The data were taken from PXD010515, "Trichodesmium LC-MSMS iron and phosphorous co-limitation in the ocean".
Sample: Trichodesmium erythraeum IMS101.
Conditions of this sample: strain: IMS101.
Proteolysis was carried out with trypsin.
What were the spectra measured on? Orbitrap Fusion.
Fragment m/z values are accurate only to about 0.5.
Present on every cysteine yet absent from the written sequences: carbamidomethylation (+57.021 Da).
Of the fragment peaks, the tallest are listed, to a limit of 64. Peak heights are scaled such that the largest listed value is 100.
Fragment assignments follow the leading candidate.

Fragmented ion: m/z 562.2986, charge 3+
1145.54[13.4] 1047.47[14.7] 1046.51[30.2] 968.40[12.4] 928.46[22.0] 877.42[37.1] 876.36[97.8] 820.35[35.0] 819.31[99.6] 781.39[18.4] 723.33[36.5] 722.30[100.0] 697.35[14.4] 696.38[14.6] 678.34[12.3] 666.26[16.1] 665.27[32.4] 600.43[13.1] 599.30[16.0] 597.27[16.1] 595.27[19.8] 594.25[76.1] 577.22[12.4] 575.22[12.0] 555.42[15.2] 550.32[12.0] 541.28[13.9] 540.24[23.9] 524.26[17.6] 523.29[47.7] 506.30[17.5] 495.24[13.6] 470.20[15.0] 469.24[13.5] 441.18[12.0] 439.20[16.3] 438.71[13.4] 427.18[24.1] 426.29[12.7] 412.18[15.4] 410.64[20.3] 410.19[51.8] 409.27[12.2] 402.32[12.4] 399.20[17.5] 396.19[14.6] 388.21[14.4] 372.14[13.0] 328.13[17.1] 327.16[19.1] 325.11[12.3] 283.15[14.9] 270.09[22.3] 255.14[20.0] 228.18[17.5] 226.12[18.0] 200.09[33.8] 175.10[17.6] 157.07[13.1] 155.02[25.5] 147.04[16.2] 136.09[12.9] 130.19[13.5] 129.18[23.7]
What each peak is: 722.30 (y7), 819.31 (y8), 876.36 (y9), 594.25 (y5), 410.19 (y8²⁺), 523.29 (y4), 877.42 (y9 13C), 723.33 (y7 13C), 820.35 (y8 13C), 200.09 (b3), 665.27 (y6), 1046.51 (y11), 427.18 (b6), 540.24 (b7), 129.18 (b2), 595.27 (y5 13C), 175.10 (y1), 524.26 (y4 13C), 399.20 (a6), 439.20 (y9²⁺), 666.26 (y6 13C), 1047.47 (y11 13C), 396.19 (b10-H2O²⁺), 696.38 (b9), 495.24 (y10²⁺), 1145.54 (y12), 157.07 (y1-H2O), 577.22 (y5-NH3), 678.34 (b9-H2O), 409.27 (b6-H2O)
Candidate sequences:
  AGAAGVLVGIGPGAACTSR 0.99
Elemental formula: C70H121N23O23S
Monoisotopic mass: 1683.8726 Da
Precursor error: +0.8 ppm
From protein: IMP dehydrogenase subunit (Tery_3306, Q10ZB2)
Position in protein: 39-57
Protein's organism: Trichodesmium erythraeum
Neutral mass: 1683.874 Da